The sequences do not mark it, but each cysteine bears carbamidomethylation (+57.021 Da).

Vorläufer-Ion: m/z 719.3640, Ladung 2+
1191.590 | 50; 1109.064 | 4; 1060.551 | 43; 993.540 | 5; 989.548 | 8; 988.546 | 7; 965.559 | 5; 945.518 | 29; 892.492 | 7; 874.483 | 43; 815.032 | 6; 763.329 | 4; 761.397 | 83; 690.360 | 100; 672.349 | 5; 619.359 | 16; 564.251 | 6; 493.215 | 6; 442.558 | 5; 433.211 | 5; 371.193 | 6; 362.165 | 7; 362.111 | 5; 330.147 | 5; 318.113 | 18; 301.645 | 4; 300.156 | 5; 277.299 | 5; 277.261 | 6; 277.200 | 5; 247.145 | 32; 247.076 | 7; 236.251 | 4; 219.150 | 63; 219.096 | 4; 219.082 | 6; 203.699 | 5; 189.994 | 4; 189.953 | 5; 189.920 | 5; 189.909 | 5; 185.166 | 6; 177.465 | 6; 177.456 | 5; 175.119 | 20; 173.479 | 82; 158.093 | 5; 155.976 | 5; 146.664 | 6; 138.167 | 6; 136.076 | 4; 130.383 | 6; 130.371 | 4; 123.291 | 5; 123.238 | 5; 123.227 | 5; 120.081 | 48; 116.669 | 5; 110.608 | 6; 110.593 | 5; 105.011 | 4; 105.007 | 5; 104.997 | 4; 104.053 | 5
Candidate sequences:
1) FVMDALAPVFGDR	99%
Chemical formula: C66H100N16O18S | Monoisotopic mass: 1436.7122 Da | Intensity explained: 65% | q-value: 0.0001 | Protein match: Bifunctional protein GlmU (glmU, Q728D5) | Taxon: Nitratidesulfovibrio vulgaris | Precursor neutral mass: 1436.713 Da | Stretches of unproven order: F1-V2, P8-D12
Matched peaks: 690.360 -> y_6 | 761.397 -> y_7 | 219.150 -> a_2 | 1191.590 -> y_11 | 120.081 -> F immonium | 874.483 -> y_8 | 1060.551 -> y_10 | 247.145 -> b_2 | 945.518 -> y_9 | 175.119 -> y_1 | 318.113 -> internal MDA | 247.076 -> internal MD | 493.215 -> b_4 | 564.251 -> b_5 | 371.193 -> internal DALA | 219.082 -> internal MD-CO | 158.093 -> y_1-NH3 | 300.156 -> internal DAL | 104.053 -> M immonium | 672.349 -> y_6-H2O

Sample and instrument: The biological source of the sample is Nitratidesulfovibrio vulgaris str. Hildenborough. The sample: strain: Hildenborough DSM 644; material: whole cell pellet; treatment: no sulfamethoxazole; dose: 0 µM; medium: hydrogen, acetate, sulfate; time: day 31, late stationary phase; extract: tryptic digest of crude extract. Digest: trypsin. MS instrument: Orbitrap Fusion | fragmentation: HCD.